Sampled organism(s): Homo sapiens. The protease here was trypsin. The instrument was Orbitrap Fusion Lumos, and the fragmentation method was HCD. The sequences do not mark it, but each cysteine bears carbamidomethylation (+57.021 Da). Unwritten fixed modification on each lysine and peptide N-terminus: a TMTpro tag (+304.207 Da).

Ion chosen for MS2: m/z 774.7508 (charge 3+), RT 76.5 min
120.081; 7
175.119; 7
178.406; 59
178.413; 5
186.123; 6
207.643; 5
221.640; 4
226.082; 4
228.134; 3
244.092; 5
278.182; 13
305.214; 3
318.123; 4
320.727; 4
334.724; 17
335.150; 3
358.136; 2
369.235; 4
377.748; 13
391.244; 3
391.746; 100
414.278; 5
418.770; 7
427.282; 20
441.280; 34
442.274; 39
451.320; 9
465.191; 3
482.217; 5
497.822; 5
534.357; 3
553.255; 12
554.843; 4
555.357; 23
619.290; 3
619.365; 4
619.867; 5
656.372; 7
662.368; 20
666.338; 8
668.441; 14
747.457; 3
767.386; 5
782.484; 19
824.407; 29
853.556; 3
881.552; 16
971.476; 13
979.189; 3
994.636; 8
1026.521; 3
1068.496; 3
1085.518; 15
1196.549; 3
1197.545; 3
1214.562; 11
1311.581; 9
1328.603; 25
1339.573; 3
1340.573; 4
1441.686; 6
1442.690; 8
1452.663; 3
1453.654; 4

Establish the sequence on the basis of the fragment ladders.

Precursor m/z = 774.7508, charge = 3+, neutral mass = 2321.231 Da.

Take water plus a proton (19.018) as the start and read the y series from the C-terminus:
y1 175.119: +156.101 = R
y2 335.150: +160.031 = C(+57.02)
y3 482.217: +147.067 = F
y4 553.255: +71.038 = A
y5 666.338: +113.083 = L/I
y6 767.386: +101.048 = T
y7 824.407: +57.021 = G
y8 971.476: +147.069 = F
y9 1085.518: +114.042 = N
y10 1214.562: +129.044 = E
y11 1328.603: +114.041 = N
y12 1441.686: +113.083 = L/I
Mass difference, last y ion to MH+: 880.55 = a gap (residues unknown)

From a start of one proton (1.007), the b ions read from the N-terminal end:
b1 442.274: +441.267 = H with the terminal +304.21
b2 555.357: +113.083 = L/I
b3 668.441: +113.084 = L/I
b4 782.484: +114.043 = N
b5 881.552: +99.068 = V
b6 994.636: +113.084 = L/I

HLLNVINENFGTLAFCR, calculated mass 2321.228 Da, is the peptide that was matched. Telling L from I takes more than these masses.

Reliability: 99%
Peaks accounted for: b4²⁺ = 391.746, b1 = 442.274, b5²⁺ = 441.280, y7 = 824.407, y11 = 1328.603, b2 = 555.357, b4 = 782.484, b3²⁺ = 334.724, b5 = 881.552, y9 = 1085.518, b3 = 668.441, y8 = 971.476, b2²⁺ = 278.182, y4 = 553.255, y10 = 1214.562, y11-NH3 = 1311.581, y12 13C = 1442.690, y5 = 666.338, b6 = 994.636, immonium F = 120.081, y1 = 175.119, y12 = 1441.686, y3 = 482.217, b6²⁺ = 497.822, a1 = 414.278, int NE = 244.092, b8²⁺ 13C = 619.867, y6 = 767.386, b1²⁺ = 221.640, b8²⁺ = 619.365, y2-NH3 = 318.123, b7²⁺ = 554.843, int NE-H2O = 226.082, y10-NH3 = 1197.545, tag ion = 305.214, y2 = 335.150, int LN = 228.134, y9-NH3 = 1068.496, y3-NH3 = 465.191, a5 = 853.556, y10-H2O = 1196.549, int NEN = 358.136